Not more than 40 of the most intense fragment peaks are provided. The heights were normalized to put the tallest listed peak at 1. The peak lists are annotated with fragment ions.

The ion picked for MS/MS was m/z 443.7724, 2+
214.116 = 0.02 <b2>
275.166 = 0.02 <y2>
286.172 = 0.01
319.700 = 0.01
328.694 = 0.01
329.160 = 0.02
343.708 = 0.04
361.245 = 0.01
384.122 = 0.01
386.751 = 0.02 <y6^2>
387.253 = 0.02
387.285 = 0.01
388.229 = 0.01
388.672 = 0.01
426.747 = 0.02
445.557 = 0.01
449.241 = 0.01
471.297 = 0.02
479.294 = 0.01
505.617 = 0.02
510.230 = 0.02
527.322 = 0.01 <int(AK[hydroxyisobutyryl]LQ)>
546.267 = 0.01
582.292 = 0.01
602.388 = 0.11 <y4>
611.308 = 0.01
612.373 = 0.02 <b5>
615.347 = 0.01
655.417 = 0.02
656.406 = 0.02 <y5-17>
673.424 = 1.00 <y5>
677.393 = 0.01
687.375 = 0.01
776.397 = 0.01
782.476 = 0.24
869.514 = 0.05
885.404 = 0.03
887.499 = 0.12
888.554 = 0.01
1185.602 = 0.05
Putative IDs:
1) NVAK[hydroxyisobutyryl]LQK - 0.85
Mods: hydroxyisobutyrylation on K4
Formula: C39H71N11O12
Theoretical neutral mass: 885.5284 Da
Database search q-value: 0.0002

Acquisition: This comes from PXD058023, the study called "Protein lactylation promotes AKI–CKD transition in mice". The sample was taken from Mus musculus. Sample conditions: material: kidney. Protein cleavage by trypsin. MS used: timsTOF Pro. Peaks come from MaxQuant's processed lists, in which most multiply charged fragments are given as 1+.